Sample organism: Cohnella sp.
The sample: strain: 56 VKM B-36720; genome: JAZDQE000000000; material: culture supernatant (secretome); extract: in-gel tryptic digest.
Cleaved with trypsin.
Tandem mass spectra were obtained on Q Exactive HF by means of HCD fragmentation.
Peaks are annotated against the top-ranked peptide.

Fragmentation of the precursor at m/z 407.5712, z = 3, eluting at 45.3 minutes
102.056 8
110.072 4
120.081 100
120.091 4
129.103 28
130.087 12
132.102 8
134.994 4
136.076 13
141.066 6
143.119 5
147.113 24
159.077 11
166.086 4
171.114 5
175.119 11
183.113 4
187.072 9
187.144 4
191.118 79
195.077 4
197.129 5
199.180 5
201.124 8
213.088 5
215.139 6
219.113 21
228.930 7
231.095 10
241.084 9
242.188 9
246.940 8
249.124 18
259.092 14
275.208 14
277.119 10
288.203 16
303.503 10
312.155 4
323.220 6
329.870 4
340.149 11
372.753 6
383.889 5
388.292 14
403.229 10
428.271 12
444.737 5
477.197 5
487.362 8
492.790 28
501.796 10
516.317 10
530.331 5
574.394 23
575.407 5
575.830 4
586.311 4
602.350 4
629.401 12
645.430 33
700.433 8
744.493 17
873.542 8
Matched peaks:
ion	m/z
y1	147.113
y2	275.208
y3	388.292
y4	487.362
y5	574.394
y6	645.430
y6^2	323.220
y7	744.493
y7^2	372.753
y8	873.542
y9^2	501.796
y10^3	383.889
b2	219.113
b4	477.197
y1-18	129.103
y1-17	130.087
y8-18^2	428.271
y9-18^2	492.790
a2	191.118
internal AS-18	141.066
internal VA-28	143.119
internal AS	159.077
internal VA	171.114
internal EE-18	241.084
internal LK	242.188
internal FE-28	249.124
internal EE	259.092
internal FE	277.119
E immonium	102.056
F immonium	120.081
Peptide candidates:
1. AFEEVASVLKK, 0.99
Chemical formula: C56H93N13O17; Theoretical neutral mass: 1219.6812 Da; Error: +8.6 ppm; Backbone bonds with an ion: 10 of 10; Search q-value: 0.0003; From protein: DUF1499 domain-containing protein (KB449_08115, A0ABT6TGI4); Location: 37-47; Precursor neutral mass: 1219.692 Da